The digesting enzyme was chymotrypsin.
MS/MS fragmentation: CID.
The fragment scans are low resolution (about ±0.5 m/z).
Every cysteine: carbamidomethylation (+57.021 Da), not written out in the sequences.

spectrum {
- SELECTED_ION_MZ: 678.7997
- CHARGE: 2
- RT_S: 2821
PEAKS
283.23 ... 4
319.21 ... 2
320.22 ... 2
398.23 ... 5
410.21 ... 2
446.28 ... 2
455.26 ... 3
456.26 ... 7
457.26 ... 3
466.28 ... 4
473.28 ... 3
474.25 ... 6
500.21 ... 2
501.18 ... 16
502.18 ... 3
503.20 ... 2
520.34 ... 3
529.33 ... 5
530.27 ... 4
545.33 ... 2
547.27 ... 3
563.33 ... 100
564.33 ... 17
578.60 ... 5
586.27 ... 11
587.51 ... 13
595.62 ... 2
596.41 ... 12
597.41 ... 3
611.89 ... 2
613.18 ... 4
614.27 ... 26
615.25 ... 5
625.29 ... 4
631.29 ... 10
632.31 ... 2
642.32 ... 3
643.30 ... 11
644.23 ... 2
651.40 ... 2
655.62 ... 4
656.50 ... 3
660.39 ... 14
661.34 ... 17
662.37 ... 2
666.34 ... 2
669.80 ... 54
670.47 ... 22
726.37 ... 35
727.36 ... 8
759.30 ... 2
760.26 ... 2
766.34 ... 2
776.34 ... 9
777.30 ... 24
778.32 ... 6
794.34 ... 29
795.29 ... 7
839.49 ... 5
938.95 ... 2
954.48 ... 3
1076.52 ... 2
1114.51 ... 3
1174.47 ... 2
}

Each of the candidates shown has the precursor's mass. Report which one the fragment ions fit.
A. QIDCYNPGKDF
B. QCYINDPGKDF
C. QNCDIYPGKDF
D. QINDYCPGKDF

C
In terms of matched b and y ions, the counts are 7 for A, 6 for B, 11 for C and 7 for D.

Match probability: 99%
Fragment assignments:
y4: 466.28
b4-18: 500.21
b4-17: 501.18
b4-17 isotope: 502.18
y5-18: 545.33
y5: 563.33
y5 isotope: 564.33
b10^2+: 596.41
b5-18: 613.18
b5-17: 614.27
b5-17 isotope: 615.25
b5: 631.29
b5 isotope: 632.31
p-18^2+: 669.80
y6: 726.37
y6 isotope: 727.36
b6-18: 776.34
b6-17: 777.30
b6-17 isotope: 778.32
b6: 794.34
b6 isotope: 795.29
y7: 839.49
y8: 954.48
b9: 1076.52
y9: 1114.51
b10-17: 1174.47